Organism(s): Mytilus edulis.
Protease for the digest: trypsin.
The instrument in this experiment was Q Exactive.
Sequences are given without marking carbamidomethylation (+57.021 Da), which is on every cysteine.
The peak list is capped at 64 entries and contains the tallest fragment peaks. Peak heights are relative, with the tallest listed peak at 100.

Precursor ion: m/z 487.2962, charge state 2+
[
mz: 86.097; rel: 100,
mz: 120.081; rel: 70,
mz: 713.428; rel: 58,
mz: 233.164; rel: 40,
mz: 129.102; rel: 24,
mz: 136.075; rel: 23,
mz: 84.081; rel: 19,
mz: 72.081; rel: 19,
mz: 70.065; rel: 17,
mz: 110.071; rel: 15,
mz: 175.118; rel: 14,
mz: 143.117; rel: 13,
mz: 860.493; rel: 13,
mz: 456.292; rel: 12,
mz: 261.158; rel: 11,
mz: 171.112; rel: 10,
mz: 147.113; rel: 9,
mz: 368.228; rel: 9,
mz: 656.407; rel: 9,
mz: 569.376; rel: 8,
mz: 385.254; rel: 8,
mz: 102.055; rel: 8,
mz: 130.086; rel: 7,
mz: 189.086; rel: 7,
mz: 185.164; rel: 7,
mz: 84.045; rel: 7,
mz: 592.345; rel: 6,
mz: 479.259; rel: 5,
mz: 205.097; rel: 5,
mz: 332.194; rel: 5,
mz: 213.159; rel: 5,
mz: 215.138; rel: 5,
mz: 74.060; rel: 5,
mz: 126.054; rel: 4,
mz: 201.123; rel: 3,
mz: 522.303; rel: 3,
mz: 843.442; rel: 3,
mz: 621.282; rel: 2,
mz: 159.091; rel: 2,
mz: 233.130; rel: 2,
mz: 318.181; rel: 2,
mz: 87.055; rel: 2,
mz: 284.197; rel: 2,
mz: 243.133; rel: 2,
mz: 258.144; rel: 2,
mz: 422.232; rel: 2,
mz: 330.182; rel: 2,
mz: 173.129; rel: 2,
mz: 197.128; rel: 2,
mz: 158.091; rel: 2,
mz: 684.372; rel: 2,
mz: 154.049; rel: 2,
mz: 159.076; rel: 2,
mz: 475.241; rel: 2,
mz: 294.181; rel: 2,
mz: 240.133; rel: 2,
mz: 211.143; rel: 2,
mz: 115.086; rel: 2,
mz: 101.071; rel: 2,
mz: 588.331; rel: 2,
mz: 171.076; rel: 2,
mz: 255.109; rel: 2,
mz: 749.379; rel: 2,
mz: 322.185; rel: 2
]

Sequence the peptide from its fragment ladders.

For precursor m/z 487.2962 and charge 2+: neutral mass 972.578 Da.

Here is the y series, read from the C-terminus and starting from water plus a proton (19.018):
y1 175.118: +156.100 = R
y3 385.254: +210.136 = maybe L/I + P; order not shown
y4 456.292: +71.038 = A
y5 569.376: +113.084 = L/I
y6 656.407: +87.031 = S
y7 713.428: +57.021 = G
y8 860.493: +147.065 = F
MH+ - last y ion: 113.09 = L/I

b ladder, read from the N-terminal end, beginning with a proton (1.007):
b2 261.158: +260.151 = maybe F + L/I; order not shown
b3 318.181: +57.023 = G

These singly charged ions give only part of the sequence: LFGSLA(210.136 Da)R. Read L as L or I.

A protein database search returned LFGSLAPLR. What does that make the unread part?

The gap of 210.136 is PL, calculated 210.137.
Calculated mass 972.576 Da; observed 972.578 Da.

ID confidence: 0.99
Fragment matches:
70.065 imm P
86.097 imm L/I
120.081 imm F
158.091 y1-17
173.129 internal SL-28
175.118 y1
201.123 internal SL
205.097 internal FG
211.143 internal PL
233.164 a2
240.133 internal GSL-18
258.144 internal GSL
261.158 b2
318.181 b3
368.228 y3-17
385.254 y3
456.292 y4
569.376 y5
656.407 y6
713.428 y7
860.493 y8